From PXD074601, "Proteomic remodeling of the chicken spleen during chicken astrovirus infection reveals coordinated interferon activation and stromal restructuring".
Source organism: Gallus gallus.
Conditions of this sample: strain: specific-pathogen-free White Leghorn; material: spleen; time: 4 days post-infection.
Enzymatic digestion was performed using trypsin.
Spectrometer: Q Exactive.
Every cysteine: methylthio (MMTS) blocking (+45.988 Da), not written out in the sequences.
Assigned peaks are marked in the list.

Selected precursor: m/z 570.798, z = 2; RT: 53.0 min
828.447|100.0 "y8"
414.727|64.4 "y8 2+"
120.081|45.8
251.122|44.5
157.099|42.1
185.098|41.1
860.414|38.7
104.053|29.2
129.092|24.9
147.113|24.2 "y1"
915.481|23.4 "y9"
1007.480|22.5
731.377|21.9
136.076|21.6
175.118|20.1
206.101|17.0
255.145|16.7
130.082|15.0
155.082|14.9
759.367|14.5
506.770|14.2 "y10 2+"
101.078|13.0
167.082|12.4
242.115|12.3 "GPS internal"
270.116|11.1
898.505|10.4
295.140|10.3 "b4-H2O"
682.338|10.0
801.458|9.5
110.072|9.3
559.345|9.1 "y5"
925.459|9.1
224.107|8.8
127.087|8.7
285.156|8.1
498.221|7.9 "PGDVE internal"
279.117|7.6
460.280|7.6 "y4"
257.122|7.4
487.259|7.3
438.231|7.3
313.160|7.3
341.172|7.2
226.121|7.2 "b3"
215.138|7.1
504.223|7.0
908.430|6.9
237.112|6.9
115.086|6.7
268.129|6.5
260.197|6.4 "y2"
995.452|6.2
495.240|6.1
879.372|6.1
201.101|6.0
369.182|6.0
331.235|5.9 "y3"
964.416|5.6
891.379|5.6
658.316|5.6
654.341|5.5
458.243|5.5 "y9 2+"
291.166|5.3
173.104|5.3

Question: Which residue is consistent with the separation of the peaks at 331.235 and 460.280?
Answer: It works out to 129.045, which fits glutamate (E) (residue mass 129.043).

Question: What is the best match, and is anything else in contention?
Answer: AGPSPGDVEAIK
Est. probability: 0.99

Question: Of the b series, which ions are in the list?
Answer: b3.

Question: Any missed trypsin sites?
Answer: None were missed.

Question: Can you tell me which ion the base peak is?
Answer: m/z 828.447 represents y8, namely the last 8 residues (PGDVEAIK), charge 1+.

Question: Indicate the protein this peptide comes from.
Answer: U2A'/phosphoprotein 32 family A C-terminal domain-containing protein (RCJMB04_9n8, Q5ZKP1), residues 194 to 205; number of other genes with the same peptide: 1.